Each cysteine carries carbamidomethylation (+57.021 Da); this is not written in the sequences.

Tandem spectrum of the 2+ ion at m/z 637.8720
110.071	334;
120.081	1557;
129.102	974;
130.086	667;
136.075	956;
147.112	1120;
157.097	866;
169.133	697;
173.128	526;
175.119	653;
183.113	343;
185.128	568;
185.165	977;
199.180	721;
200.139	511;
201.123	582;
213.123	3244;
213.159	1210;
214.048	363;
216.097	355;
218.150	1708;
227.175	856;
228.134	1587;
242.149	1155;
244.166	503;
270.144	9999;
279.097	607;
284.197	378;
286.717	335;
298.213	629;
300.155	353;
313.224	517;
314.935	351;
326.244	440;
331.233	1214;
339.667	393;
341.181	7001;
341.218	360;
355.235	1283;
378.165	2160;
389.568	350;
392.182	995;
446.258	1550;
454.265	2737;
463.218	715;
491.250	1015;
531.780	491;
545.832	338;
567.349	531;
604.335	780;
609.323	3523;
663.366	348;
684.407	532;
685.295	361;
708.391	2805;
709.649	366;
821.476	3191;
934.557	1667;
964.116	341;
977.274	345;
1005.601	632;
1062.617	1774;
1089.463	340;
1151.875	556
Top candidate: [Acetyl]-AVGALLVYDIAK [99%]
Modified residues: acetylation on the N-terminus | Chemical formula: C60H99N13O17 | Monoisotopic mass: 1273.7282 Da | Mass error: +1.0 ppm | Bond coverage: 10 of 11 | Measured neutral mass: 1273.729 Da | Order not shown by the fragments: A1-V2
Fragment annotation:
y1 +K: 147.112
y2 +A: 218.150
y3 +I: 331.233
y4 +D: 446.258
y5 +Y: 609.323
y6 +V: 708.391
y7 +L: 821.476
y8 +L: 934.557
y9 +A: 1005.601
y10 +G: 1062.617
b2 +[Acetyl]-AV: 213.123
b3 +G: 270.144
b4 +A: 341.181
b5 +L: 454.265
b6 +L: 567.349
y1-H2O: 129.102
y1-NH3: 130.086
y2-H2O: 200.139
y2-NH3: 201.123
y3-H2O: 313.224
a2: 185.128
a3: 242.149
internal VG: 157.097
internal LV-CO: 185.165
internal LL-CO: 199.180
internal LV: 213.159
internal LL: 227.175
internal VGA: 228.134
internal YD: 279.097
internal ALL: 298.213
internal DIA: 300.155
internal LLV: 326.244
internal VGAL: 341.218
internal GALL: 355.235
internal VYD: 378.165
internal YDI: 392.182
internal YDIA: 463.218
internal LVYD: 491.250
immonium Y: 136.075

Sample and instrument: The material is from Homo sapiens. Sample details: clinical group: histologically normal; time: adult; material: platelets; extract: SDS-PAGE gel protein fractionation; method: gel fractionation, LTQ Orbitrap Elite; fraction: 18. The technique used to fragment the peptides was HCD.